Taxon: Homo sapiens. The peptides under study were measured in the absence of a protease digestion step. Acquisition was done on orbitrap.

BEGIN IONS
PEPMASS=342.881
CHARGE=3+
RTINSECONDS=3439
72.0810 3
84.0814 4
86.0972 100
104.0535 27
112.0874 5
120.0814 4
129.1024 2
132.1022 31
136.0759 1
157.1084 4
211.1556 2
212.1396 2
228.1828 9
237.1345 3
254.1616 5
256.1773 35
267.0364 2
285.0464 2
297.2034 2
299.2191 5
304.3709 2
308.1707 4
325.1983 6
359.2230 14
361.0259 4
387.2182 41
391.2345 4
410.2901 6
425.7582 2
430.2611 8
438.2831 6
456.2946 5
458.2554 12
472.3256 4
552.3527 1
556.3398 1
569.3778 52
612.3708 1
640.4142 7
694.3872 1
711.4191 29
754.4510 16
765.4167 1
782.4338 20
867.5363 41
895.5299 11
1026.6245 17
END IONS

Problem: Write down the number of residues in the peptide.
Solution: Peptide length = 9 residues.

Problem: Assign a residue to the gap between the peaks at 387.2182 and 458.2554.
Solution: The observed gap, 71.0372, agrees with the residue mass of alanine (A), 71.0371.

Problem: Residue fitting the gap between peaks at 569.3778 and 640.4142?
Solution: A difference of 71.0364 is observed; it matches alanine (A), residue mass 71.0371.

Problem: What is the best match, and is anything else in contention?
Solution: RVMAPRALL
Probability: 0.99
Also possible: none in contention

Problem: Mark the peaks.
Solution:
* 72.0810 = imm(V)
* 86.0972 = imm(L/I)
* 104.0535 = imm(M)
* 112.0874 = imm(R-17)
* 132.1022 = y1
* 228.1828 = a2
* 254.1616 = int PR
* 256.1773 = b2
* 325.1983 = int APR
* 359.2230 = a3
* 387.2182 = b3
* 430.2611 = a4
* 438.2831 = int PRAL
* 458.2554 = b4
* 472.3256 = y4
* 552.3527 = y5-17
* 569.3778 = y5
* 640.4142 = y6
* 694.3872 = b6-17
* 765.4167 = b7-17
* 867.5363 = a8
* 895.5299 = b8
* 1026.6245 = precursor

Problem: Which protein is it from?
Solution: HLA class I histocompatibility antigen, C alpha chain (HLA-C, P10321), residues 2 to 10.

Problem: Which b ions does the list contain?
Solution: b2, b3, b4 and b8.